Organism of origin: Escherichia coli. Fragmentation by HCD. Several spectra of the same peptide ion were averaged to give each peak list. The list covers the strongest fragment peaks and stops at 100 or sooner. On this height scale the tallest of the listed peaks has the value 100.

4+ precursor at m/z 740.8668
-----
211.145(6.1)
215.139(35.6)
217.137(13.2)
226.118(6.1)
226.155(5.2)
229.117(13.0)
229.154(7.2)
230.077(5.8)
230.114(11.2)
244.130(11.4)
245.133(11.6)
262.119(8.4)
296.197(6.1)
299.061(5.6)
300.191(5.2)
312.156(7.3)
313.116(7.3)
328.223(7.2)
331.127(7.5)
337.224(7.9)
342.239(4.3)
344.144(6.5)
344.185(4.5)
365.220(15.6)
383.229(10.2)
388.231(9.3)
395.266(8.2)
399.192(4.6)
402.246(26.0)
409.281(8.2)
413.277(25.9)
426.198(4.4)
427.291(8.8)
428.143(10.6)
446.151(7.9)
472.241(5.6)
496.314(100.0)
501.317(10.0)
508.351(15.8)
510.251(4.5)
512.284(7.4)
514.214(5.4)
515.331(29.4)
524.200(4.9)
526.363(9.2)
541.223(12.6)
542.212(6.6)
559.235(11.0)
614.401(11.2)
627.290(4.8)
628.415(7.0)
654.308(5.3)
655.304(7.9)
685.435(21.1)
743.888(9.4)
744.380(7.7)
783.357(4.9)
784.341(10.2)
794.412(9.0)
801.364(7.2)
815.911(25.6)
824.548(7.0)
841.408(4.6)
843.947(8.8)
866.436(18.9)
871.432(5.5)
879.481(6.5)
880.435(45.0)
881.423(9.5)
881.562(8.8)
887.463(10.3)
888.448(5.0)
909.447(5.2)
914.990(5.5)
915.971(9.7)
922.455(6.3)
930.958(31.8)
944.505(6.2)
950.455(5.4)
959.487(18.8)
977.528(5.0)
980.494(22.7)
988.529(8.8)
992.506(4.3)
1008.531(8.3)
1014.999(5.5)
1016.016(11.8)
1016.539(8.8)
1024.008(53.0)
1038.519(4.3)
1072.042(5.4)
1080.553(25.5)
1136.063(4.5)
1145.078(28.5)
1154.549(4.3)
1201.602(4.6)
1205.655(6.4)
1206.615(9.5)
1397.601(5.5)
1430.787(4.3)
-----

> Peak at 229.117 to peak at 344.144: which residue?
gap=115.027; residue=aspartate (D); residue mass=115.027

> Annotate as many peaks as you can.
229.117 → b2
300.191 → internal ISV
313.116 → internal DNT-18
331.127 → internal DNT
344.144 → b3
344.185 → internal TIE
402.246 → y4
446.151 → internal DDNT
515.331 → y5
541.223 → b5-18
542.212 → b5-17
559.235 → b5
628.415 → y6
654.308 → b6-18
685.435 → y7
783.357 → b7-18
784.341 → b7-17
801.364 → b7
871.432 → y14-18^2
880.435 → y14^2
922.455 → y15-17^2
930.958 → y15^2
980.494 → y16^2
1014.999 → y17-18^2
1024.008 → y17^2
1072.042 → y18-17^2
1080.553 → y18^2
1136.063 → y19-18^2
1145.078 → y19^2
1201.602 → b11

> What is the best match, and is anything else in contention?
#1 LDDNTIEISVTPNRADC[Glutathione]LGIIGVAR (99%)

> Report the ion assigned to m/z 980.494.
The annotation at m/z 980.494 is y16^2, which stands for the last 16 residues (VTPNRADCLGIIGVAR), charge 2+.

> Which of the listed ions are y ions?
y4, y5, y6, y7, y14, y15, y16, y17, y18 and y19.